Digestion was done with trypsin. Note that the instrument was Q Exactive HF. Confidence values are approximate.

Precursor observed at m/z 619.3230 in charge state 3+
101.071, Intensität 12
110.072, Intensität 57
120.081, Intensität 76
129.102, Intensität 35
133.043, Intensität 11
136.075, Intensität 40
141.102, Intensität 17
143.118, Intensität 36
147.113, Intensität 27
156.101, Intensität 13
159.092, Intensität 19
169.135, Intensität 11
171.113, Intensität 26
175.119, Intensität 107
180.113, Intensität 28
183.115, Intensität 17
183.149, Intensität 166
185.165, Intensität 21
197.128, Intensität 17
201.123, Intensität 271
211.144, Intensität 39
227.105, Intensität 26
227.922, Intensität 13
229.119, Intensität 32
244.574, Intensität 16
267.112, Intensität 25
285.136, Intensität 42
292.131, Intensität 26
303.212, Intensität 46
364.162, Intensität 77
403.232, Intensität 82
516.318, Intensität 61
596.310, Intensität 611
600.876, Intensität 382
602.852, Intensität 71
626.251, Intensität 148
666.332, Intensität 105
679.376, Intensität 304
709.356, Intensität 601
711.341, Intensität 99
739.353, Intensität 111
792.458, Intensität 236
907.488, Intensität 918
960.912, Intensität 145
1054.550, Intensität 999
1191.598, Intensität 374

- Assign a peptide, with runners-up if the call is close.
  DIPIPEHFDIYLLDR (confidence 99%)

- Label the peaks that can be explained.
  imm. H: 110.07
imm. F: 120.08
imm. Y: 136.08
y1: 175.12
int. IP-CO: 183.15
a2: 201.12
int. IP: 211.14
int. PE: 227.11
b2: 229.12
int. HF: 285.14
int. PEH: 364.16
y3: 403.23
y4: 516.32
y9++: 596.31
y5: 679.38
y11++: 709.36
y6: 792.46
y7: 907.49
y8: 1054.55
y9: 1191.60

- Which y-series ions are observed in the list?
  y1, y3, y4, y5, y6, y7, y8, y9 and y11.